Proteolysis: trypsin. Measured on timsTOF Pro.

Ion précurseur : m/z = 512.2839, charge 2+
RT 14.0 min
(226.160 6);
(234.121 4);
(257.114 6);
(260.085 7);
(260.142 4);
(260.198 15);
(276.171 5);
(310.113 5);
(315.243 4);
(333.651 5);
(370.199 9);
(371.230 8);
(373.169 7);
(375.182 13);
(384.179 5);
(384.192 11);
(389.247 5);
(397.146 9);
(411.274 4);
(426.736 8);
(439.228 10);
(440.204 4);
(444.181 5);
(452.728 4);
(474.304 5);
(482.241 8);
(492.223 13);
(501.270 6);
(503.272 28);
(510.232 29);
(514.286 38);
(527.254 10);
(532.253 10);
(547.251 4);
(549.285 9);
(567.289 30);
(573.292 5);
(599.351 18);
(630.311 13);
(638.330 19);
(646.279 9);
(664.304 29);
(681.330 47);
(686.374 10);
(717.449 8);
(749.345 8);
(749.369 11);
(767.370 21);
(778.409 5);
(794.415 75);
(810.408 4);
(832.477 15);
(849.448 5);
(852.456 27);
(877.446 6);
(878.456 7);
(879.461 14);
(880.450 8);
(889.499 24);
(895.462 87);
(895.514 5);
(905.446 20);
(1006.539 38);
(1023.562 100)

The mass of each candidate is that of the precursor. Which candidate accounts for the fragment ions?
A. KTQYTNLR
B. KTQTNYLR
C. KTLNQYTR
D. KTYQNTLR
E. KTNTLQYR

C, that is, KTLNQYTR.

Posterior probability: 99%
Identified fragments:
* 1023.562 = p
* 895.462 = y7
* 794.415 = y6
* 681.330 = y5
* 567.289 = y4
* 664.304 = y5-NH3
* 503.272 = p-H2O++
* 439.228 = y3
* 877.446 = y7-H2O
* 849.448 = b7